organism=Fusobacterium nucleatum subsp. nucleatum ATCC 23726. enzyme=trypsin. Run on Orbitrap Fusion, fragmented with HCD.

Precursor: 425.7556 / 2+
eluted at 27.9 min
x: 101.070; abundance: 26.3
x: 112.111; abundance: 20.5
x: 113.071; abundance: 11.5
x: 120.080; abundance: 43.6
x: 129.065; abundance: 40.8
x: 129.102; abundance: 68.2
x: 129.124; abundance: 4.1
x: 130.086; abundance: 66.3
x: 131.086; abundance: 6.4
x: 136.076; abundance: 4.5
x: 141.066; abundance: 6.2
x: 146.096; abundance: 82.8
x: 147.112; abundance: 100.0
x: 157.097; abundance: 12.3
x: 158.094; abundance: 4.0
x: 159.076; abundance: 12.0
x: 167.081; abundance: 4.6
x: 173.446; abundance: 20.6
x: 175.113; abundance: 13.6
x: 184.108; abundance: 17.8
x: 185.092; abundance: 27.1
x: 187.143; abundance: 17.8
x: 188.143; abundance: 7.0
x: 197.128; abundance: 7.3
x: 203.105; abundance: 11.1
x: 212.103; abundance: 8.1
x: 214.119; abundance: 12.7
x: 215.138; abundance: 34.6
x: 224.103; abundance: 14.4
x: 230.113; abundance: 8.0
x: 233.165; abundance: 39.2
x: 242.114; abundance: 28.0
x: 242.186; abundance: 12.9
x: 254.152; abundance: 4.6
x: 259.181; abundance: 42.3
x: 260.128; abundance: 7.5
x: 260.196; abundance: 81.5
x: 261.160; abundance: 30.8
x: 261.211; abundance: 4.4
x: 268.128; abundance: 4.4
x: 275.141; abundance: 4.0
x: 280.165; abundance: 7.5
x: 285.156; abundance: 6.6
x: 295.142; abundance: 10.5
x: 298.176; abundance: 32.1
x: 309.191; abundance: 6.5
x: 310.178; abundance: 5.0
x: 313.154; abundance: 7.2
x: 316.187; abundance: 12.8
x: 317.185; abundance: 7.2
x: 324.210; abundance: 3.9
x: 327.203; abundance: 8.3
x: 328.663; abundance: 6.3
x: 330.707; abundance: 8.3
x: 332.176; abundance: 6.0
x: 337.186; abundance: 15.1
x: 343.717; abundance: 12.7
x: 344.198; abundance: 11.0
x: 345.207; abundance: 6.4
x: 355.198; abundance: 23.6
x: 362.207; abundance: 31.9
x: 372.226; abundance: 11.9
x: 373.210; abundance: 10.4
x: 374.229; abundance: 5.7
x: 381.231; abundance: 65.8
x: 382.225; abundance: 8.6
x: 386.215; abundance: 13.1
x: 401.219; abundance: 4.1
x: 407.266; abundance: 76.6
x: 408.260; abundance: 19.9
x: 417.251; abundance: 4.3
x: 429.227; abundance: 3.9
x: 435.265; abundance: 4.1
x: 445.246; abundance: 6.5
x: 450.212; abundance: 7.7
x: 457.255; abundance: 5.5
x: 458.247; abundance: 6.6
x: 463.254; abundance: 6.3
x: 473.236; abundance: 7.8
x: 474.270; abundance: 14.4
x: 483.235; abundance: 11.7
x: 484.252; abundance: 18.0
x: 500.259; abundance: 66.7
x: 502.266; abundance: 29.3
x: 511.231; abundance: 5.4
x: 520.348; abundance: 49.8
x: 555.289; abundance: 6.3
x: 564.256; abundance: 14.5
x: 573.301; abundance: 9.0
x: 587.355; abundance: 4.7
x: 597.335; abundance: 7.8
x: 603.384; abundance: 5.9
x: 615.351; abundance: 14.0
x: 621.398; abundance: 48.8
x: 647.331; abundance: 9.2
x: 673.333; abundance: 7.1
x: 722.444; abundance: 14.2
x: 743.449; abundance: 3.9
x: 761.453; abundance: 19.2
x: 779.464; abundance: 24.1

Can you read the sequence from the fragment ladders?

A neutral mass of 849.497 Da follows from the precursor at m/z 425.7556 with charge 2+.

From a start of water plus a proton (19.018), the y ions read from the C-terminal end:
y1 147.112: +128.094 = K
y2 260.196: +113.084 = L/I
y3 407.266: +147.070 = F
y4 520.348: +113.082 = L/I
y5 621.398: +101.050 = T
y6 722.444: +101.046 = T
y7 779.464: +57.020 = G
From: last y ion; to: whole peptide (MH+); difference: 71.04 = A

Start at 1.007 (a proton) and follow the b series from the N-terminus:
b ion 129.065: +128.058 = a gap consistent with Q, or A + G
b ion 230.113: +101.048 = T

Match = AGTTLFLK, mass (calc.) = 849.496 Da. Caveat: nothing in these steps tells L from I.

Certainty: 99%
What each peak is:
mz,ion
101.070,a2
120.080,F immonium
129.065,b2
129.102,y1-H2O
130.086,y1-NH3
147.112,y1
212.103,b3-H2O
230.113,b3
242.186,y2-H2O
260.196,y2
298.176,internal TTL-H2O
313.154,b4-H2O
316.187,internal TTL
344.198,internal TLF-H2O
362.207,internal TLF
373.210,internal GTTL
381.231,y7-H2O²⁺
407.266,y3
463.254,internal TTLF
520.348,y4
573.301,b6-H2O
603.384,y5-H2O
621.398,y5
722.444,y6
761.453,y7-H2O
779.464,y7